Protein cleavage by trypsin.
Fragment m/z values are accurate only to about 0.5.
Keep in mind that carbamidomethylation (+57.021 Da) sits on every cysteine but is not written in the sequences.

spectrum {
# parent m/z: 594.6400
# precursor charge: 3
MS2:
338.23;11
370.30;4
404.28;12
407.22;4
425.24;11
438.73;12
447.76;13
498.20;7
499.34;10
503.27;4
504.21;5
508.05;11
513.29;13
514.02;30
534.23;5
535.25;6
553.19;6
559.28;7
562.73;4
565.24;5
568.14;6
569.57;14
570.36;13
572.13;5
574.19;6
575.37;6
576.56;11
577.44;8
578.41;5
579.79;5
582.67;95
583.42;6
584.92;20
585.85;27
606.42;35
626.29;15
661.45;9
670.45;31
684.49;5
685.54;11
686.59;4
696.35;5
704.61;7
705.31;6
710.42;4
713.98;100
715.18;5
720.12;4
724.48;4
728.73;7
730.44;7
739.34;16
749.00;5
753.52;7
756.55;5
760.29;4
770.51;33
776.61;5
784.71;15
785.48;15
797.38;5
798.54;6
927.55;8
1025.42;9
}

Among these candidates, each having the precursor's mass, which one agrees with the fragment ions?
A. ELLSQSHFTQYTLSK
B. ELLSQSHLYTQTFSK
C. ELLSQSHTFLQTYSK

C fits best. For the b and y ions, the match counts are 8 for A, 5 for B and 10 for C.

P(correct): 0.99
Ions assigned: 338.23 -> b3-H2O; 425.24 -> b4-H2O; 498.20 -> y4; 513.29 -> b9-H2O^2+; 606.42 -> y10^2+; 626.29 -> y5; 661.45 -> y11-H2O^2+; 670.45 -> y11^2+; 713.98 -> y12^2+; 739.34 -> y6; 770.51 -> y13^2+; 1025.42 -> b9-H2O